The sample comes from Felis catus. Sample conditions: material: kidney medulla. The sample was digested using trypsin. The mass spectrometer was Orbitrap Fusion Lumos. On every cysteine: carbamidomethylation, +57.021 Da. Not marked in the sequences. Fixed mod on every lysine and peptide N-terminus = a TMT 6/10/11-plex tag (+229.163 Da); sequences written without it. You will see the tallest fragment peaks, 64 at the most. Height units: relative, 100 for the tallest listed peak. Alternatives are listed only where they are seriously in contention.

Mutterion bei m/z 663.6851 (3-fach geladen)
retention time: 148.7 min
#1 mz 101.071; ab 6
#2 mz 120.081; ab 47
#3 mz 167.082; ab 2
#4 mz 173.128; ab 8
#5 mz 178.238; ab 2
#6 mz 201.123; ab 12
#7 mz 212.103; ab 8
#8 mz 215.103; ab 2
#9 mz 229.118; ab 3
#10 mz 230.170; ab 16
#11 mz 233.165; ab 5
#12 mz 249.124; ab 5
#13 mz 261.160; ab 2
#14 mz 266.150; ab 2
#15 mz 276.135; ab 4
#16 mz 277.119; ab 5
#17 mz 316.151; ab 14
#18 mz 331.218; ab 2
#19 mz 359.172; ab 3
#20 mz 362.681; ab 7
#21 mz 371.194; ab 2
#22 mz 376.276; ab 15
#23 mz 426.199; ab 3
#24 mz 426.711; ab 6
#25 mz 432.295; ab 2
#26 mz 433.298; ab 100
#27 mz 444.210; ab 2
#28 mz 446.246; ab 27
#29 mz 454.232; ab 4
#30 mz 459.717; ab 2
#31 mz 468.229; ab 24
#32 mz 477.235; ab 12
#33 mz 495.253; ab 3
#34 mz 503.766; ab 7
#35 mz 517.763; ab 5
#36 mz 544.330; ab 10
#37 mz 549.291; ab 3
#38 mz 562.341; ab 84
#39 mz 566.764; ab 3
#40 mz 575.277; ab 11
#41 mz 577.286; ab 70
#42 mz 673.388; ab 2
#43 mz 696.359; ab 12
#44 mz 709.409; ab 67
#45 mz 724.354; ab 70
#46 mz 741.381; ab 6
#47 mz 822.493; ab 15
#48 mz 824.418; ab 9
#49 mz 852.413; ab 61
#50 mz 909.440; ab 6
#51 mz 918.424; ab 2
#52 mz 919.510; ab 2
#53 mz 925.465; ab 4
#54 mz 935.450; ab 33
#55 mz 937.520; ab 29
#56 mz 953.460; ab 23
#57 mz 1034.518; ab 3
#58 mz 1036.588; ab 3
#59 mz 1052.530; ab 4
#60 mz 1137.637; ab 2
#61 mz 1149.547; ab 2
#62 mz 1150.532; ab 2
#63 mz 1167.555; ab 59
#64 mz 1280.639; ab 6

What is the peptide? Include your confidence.
1) TDMFQTVDLFEGK, 0.99

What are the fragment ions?
* 433.298 = y2
* 562.341 = y3
* 724.354 = b4
* 577.286 = b3
* 709.409 = y4
* 852.413 = b5
* 1167.555 = b8
* 120.081 = imm(F)
* 935.450 = b6-H2O
* 937.520 = y6
* 446.246 = b2
* 953.460 = b6
* 230.170 = cleaved tag
* 376.276 = y1
* 822.493 = y5
* 316.151 = internal-TVD
* 696.359 = a4
* 201.123 = internal-TV
* 544.330 = y3-H2O
* 824.418 = a5
* 173.128 = internal-TV-CO
* 1280.639 = b9
* 101.071 = imm(Q)
* 277.119 = internal-FE
* 249.124 = internal-FE-CO
* 233.165 = internal-LF-CO
* 1052.530 = b7
* 925.465 = a6
* 276.135 = internal-FQ
* 1036.588 = y7
* 549.291 = a3
* 229.118 = internal-DL
* 1034.518 = b7-H2O
* 444.210 = internal-QTVD
* 215.103 = internal-VD
* 1137.637 = y8
* 1150.532 = b8-NH3
* 331.218 = b1
* 919.510 = y6-H2O
* 1149.547 = b8-H2O
* 261.160 = internal-LF

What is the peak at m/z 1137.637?
For m/z 1137.637, the assignment is y8: the last 8 residues (TVDLFEGK), charge 1+.

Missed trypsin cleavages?
No, none.